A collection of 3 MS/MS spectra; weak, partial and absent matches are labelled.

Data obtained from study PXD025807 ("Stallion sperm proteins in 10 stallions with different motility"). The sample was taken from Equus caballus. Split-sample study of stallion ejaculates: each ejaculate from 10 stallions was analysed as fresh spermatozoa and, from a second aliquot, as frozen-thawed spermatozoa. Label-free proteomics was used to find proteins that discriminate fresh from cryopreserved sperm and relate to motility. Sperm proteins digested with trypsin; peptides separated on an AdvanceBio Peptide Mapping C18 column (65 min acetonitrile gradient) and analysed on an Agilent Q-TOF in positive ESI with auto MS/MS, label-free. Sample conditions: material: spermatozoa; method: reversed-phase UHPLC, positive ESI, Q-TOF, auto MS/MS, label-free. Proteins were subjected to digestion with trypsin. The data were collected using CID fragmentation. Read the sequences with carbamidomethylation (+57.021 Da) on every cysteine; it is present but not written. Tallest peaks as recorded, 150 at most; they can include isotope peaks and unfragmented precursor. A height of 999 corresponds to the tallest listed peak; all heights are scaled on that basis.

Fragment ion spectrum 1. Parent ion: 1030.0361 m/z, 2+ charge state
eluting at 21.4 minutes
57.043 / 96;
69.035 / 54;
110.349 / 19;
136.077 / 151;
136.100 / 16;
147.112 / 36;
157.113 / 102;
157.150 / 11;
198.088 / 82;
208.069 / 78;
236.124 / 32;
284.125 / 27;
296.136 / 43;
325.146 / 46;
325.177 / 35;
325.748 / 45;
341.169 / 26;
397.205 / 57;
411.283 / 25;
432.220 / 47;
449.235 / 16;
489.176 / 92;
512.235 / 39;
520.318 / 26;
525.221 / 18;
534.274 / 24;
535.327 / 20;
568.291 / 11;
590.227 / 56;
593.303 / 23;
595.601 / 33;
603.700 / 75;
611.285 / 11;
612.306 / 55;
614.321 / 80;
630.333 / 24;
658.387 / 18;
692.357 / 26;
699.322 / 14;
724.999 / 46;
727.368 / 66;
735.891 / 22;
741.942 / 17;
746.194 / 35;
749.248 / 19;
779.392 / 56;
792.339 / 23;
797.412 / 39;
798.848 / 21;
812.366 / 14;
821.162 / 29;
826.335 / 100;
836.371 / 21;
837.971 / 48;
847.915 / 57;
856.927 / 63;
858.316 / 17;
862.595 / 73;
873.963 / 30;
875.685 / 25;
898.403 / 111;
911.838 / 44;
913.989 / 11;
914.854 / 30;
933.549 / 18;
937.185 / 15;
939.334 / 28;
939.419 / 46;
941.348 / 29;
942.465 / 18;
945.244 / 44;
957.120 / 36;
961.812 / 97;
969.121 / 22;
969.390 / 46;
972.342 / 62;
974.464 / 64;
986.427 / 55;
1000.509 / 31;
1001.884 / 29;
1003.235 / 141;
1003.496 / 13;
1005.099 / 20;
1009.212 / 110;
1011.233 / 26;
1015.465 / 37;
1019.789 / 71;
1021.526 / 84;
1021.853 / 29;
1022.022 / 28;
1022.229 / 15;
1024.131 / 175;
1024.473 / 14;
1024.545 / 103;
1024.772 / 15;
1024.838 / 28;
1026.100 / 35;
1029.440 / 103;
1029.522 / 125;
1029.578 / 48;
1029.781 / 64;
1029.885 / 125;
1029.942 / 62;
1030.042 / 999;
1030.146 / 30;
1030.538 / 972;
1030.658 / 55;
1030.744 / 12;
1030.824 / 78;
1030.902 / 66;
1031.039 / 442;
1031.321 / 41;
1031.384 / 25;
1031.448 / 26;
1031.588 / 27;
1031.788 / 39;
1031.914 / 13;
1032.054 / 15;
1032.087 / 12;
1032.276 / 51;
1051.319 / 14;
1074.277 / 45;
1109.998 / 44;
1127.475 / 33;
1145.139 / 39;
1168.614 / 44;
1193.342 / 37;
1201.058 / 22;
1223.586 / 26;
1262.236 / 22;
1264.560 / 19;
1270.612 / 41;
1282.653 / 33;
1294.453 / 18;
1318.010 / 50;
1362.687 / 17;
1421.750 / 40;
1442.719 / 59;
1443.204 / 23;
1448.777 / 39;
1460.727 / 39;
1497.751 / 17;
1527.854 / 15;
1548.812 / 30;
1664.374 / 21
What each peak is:
147.112	y1
397.205	y3
512.235	y4
1168.614	y10
1282.653	y11
692.357	y12^2
1497.751	y13
449.235	b4
1448.777	b13
593.303	y5-H2O
797.412	y14-NH3^2
847.915	y15-NH3^2
534.274	b10-H2O^2
1021.526	precursor-NH3^2
136.077	immonium Y
1022.022	precursor-NH3^2+i
Best hit: FSLTLNTNHGHILVDYSK
Assignment confidence: 0.90
Mods: none
Error: +2.0 ppm
Bonds covered: 9 of 17
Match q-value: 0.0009

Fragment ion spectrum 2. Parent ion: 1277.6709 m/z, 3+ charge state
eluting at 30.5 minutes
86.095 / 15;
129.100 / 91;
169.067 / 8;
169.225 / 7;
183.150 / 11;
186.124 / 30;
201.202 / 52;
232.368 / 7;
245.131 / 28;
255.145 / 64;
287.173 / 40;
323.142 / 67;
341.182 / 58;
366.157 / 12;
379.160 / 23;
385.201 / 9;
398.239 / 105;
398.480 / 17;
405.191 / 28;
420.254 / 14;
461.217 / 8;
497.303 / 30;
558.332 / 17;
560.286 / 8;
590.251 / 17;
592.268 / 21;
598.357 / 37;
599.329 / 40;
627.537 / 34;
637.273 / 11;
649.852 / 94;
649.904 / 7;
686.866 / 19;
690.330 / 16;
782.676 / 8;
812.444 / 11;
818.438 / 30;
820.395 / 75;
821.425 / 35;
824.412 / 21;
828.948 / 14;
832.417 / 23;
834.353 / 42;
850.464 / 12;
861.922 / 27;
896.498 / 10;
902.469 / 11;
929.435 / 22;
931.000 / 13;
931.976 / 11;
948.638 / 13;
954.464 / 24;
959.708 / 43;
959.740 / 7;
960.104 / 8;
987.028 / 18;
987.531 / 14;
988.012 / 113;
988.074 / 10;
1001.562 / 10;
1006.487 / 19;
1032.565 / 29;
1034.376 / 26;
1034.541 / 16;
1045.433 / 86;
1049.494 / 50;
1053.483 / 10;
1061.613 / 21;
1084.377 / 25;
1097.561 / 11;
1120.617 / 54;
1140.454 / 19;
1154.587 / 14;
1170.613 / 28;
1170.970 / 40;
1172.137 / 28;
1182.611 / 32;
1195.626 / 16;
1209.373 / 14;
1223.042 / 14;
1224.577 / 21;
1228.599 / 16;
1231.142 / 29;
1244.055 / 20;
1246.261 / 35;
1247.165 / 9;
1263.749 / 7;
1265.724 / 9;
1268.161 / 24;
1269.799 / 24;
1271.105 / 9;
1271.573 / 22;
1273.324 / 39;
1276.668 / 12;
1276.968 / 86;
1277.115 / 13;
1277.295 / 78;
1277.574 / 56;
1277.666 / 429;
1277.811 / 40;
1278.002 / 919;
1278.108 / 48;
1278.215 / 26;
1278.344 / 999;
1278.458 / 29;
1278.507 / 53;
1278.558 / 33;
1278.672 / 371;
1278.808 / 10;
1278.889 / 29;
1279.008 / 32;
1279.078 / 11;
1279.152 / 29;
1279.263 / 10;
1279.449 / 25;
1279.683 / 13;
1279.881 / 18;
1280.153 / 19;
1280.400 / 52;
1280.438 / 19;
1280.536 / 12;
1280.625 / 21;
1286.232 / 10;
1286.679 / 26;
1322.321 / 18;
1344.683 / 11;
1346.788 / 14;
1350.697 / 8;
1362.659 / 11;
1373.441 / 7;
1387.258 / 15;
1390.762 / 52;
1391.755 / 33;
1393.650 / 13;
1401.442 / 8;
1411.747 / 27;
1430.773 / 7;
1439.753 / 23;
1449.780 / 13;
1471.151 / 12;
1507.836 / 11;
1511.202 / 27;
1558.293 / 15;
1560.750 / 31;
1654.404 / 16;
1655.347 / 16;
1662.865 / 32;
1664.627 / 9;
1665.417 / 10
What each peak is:
560.286	y6
820.395	y8
987.028	y19^2
1286.679	y26^2
1449.780	y29^2
1662.865	y33^2
379.160	b4
818.438	b8
686.866	b13^2
828.948	b17^2
255.145	y2-NH3
1344.683	y13-H2O
245.131	b5-H2O^2
1411.747	b14-H2O
1277.666	precursor^3
86.095	immonium L/I
987.531	y19^2+i
1278.002	precursor^3+i
1278.344	precursor^3+2i
Best hit: GYTGKPITDVINIGIGGSDLGPLMVTEALKPYSSGGPR
Assignment confidence: 0.60

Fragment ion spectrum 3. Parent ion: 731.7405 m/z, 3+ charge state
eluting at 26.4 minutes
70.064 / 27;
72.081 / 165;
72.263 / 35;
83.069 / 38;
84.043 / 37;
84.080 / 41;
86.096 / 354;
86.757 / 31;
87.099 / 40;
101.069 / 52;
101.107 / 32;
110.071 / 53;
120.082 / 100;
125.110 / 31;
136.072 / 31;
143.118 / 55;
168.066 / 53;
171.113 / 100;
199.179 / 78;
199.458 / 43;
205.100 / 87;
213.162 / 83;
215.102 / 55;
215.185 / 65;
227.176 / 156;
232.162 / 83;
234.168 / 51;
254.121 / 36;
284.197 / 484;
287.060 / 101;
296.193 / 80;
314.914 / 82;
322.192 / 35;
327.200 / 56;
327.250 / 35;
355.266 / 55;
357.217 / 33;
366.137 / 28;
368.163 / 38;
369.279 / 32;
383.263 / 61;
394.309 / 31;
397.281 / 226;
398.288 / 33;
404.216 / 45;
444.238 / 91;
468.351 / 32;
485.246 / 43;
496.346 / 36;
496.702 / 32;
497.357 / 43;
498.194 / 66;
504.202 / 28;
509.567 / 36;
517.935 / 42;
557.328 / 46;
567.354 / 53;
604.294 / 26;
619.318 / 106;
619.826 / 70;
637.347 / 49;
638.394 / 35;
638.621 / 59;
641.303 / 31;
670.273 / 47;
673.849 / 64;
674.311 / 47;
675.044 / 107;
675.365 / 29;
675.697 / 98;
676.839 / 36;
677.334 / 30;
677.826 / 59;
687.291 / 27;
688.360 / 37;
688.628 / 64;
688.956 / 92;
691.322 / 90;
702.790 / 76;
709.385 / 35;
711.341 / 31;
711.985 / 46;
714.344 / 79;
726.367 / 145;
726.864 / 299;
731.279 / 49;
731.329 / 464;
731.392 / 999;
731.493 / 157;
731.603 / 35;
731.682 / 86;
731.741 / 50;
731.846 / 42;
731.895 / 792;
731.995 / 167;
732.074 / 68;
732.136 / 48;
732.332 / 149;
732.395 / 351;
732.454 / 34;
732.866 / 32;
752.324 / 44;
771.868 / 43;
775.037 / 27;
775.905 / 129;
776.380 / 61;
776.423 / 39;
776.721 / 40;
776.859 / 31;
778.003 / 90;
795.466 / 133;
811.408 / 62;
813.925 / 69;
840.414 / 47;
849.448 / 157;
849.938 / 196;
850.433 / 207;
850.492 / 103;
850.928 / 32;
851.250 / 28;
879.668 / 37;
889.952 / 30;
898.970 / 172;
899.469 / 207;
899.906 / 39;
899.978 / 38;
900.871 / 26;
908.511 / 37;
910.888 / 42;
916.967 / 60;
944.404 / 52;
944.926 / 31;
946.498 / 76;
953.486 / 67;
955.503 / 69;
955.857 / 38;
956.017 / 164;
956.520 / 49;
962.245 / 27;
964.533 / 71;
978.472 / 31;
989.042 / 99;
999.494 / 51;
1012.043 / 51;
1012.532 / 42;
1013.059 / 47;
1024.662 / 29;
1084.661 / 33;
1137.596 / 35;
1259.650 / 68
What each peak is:
444.238	y4
557.328	y5
357.217	y6^2
964.533	y8
619.318	y11^2
676.839	y12^2
726.367	y13^2
775.905	y14^2
849.448	y15^2
898.970	y16^2
955.503	y17^2
637.347	y17^3
1012.043	y18^2
171.113	b2
284.197	b3
397.281	b4
496.346	b5
840.414	y15-H2O^2
889.952	y16-H2O^2
946.498	y17-H2O^2
143.118	a2
731.741	precursor^3
70.064	immonium P
72.081	immonium V
84.043	immonium E-H2O
84.080	immonium K-NH3
86.096	immonium L/I
101.107	immonium K
110.071	immonium H
120.082	immonium F
87.099	immonium L/I+i
398.288	b4+i
899.469	y16^2+i
899.978	y16^2+2i
Best hit: GLLLVFVVDSADHNRLPEAK
Assignment confidence: 0.98
Mods: none
Error: +2.0 ppm
Bonds covered: 12 of 19
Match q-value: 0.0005